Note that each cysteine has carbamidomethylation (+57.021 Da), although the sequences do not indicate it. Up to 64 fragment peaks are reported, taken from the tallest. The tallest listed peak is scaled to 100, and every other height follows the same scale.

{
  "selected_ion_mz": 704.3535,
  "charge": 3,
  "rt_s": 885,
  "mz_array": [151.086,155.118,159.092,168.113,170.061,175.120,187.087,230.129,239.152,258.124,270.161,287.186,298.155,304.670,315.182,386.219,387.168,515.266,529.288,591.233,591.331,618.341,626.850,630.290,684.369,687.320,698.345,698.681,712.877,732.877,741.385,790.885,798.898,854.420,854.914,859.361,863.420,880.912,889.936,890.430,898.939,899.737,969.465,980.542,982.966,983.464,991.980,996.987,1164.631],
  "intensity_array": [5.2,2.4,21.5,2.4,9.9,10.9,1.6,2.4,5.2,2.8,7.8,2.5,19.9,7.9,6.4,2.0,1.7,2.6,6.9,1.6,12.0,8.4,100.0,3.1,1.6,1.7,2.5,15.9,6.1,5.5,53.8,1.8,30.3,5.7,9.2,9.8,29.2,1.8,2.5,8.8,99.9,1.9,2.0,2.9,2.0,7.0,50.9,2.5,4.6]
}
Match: KWAEDGGDAPSPSKRPWAR (confident, 99%)
Modifications: none
Formula: C93H139N29O28
Error: +2.0 ppm
Bonds covered: 11 of 18
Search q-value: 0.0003
Protein: Prolyl hydroxylase EGLN2 (EGLN2, Q96KS0)
Protein positions: 120-138
Precursor neutral mass: 2110.039 Da
Order taken from the database: P10-R15, P16-A18
Peak identities:
immonium W	159.09
y1	175.12
int(WA-CO)	230.13
int(WA)	258.12
a2	287.19
b2-NH3	298.16
b2	315.18
b3	386.22
int(WAE)	387.17
b4	515.27
y4	529.29
y10++	591.33
y11-NH3++	618.34
y11++	626.85
b5	630.29
y12++	684.37
parent-H2O+++	698.35
parent-NH3+++	698.68
y13++	712.88
y14-NH3++	732.88
y14++	741.39
y15++	798.90
y16-H2O++	854.42
y16-NH3++	854.91
b8	859.36
y16++	863.42
y17-H2O++	889.94
y17-NH3++	890.43
y17++	898.94
y8-NH3	980.54
y18-H2O++	982.97
y18-NH3++	983.46
y18++	991.98
y10-NH3	1164.63

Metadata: The sample was prepared from Homo sapiens. The study seeks substrates of the prolyl hydroxylase EglN2 in triple negative breast cancer by trapping enzyme-substrate complexes with DMOG (plus hypoxia) treatment. GST-control or GST-EglN2 pull-downs from HIF-1α-depleted breast cancer cells, under normoxia or hypoxia + DMOG, were analysed by LC-MS/MS to find binding partners. Conditions of this sample: material: cell lysate GST pull-down; extract: GST affinity purification, tryptic peptides. Proteins were digested with trypsin. Run on Q Exactive, fragmented with HCD.